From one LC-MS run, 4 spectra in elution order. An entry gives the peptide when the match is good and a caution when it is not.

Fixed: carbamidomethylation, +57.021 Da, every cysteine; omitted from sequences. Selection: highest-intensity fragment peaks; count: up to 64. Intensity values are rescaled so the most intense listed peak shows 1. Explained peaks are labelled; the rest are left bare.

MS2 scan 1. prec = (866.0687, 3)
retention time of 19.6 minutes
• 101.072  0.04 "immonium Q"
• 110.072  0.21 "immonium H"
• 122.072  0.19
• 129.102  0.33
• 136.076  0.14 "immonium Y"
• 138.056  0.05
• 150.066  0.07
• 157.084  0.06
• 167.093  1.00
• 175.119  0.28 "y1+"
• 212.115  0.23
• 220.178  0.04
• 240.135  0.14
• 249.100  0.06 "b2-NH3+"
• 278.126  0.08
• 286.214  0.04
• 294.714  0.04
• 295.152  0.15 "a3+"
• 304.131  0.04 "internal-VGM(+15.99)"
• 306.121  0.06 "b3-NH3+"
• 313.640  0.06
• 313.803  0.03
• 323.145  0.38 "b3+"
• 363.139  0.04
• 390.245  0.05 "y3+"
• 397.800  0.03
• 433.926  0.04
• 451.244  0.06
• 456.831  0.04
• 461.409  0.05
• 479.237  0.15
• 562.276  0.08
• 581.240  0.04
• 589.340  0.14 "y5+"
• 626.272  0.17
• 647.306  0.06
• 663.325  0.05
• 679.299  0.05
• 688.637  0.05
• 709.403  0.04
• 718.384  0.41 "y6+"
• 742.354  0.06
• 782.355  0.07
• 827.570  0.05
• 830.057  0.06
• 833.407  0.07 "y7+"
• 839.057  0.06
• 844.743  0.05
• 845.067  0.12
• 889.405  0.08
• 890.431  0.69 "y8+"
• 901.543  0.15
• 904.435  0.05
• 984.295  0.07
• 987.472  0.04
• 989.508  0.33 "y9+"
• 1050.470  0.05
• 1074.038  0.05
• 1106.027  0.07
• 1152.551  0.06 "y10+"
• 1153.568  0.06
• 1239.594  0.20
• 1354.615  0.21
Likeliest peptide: HQGVMVGM(+15.99)GQKDCYVGDEAQSKR (50%); else HQGVM(+15.99)VGMGQKDCYVGDEAQSKR (35%)
The fragments leave the site open.
Neutral mass: 2595.184 Da

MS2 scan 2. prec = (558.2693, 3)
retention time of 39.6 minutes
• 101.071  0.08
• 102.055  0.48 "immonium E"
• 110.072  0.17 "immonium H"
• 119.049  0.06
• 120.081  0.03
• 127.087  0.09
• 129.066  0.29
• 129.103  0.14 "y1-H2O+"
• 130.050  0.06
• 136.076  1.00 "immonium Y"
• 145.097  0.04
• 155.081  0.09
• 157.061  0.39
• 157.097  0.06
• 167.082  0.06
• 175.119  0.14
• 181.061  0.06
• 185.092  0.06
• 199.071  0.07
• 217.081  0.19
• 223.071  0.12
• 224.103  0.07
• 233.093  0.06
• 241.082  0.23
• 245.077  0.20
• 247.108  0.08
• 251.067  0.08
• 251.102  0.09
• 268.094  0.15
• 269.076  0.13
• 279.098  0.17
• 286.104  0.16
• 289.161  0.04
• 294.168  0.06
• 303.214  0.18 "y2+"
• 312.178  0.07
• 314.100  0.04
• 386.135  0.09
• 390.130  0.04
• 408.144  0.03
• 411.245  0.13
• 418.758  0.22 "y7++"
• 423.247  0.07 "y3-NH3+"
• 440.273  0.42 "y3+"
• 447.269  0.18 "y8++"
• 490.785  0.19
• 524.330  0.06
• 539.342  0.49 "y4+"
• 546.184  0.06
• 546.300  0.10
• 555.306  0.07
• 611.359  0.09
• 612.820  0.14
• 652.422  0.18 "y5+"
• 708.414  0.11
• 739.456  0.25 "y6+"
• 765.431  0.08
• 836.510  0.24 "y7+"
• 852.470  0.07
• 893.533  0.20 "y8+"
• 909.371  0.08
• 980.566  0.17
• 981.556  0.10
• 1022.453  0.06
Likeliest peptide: (+43.01)-Q(+0.98)EYDEAGPSIVHRK (98%)
Neutral mass: 1671.786 Da

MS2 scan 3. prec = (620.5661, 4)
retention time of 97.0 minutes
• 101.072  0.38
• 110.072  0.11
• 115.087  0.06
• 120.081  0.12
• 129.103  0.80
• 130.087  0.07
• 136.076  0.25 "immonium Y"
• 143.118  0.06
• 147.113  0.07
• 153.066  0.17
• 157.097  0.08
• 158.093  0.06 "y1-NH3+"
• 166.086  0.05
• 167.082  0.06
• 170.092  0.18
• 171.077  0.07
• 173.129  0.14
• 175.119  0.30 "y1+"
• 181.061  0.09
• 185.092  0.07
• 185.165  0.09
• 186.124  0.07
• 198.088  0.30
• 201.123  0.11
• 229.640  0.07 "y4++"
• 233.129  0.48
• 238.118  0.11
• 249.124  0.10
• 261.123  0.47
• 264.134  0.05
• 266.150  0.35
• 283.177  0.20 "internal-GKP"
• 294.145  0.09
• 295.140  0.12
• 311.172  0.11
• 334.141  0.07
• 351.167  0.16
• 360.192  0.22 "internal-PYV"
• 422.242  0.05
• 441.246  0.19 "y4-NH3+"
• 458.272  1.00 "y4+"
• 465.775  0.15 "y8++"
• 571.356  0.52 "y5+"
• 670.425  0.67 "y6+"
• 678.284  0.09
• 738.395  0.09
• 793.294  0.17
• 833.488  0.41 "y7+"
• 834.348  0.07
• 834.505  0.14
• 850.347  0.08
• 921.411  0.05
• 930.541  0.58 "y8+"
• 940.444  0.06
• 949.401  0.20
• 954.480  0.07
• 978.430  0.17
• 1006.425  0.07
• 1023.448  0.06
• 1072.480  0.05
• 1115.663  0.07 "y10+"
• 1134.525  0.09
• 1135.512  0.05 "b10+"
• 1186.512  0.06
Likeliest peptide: (+42.01)-M(+15.99)NLGVGAYRDDNGKPYVLPSVR (90%)
Neutral mass: 2478.235 Da

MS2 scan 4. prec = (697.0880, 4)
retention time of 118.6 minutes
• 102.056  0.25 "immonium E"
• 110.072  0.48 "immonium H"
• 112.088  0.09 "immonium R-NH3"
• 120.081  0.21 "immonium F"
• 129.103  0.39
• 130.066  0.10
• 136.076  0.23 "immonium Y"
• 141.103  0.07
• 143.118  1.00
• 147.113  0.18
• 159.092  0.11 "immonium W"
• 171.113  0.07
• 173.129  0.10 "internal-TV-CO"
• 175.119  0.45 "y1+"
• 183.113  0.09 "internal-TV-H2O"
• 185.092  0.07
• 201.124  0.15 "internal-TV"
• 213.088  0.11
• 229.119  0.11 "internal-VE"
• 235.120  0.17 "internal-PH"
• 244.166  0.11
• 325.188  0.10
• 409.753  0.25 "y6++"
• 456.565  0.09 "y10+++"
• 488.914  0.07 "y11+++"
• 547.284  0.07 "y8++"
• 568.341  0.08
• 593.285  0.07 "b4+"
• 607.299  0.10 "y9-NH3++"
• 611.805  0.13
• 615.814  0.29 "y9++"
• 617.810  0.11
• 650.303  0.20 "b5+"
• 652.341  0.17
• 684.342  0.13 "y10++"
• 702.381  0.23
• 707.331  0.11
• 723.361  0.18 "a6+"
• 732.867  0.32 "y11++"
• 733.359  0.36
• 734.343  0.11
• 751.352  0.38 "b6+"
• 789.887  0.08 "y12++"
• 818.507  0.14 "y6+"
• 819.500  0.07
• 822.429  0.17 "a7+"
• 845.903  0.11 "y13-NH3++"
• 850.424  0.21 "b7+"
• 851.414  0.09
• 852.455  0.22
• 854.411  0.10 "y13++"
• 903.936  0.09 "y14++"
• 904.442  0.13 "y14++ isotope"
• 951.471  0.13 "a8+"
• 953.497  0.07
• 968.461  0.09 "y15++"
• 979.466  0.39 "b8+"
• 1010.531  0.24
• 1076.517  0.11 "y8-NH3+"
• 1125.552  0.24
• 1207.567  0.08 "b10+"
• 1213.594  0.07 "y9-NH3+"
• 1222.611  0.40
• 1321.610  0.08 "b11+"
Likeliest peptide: RYSWGTVEVENPHHCDFLNLRR (99%)
Neutral mass: 2784.323 Da

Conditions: The sample was obtained from Homo sapiens. The proteins had been digested by trypsin. Fragmentation was carried out by HCD.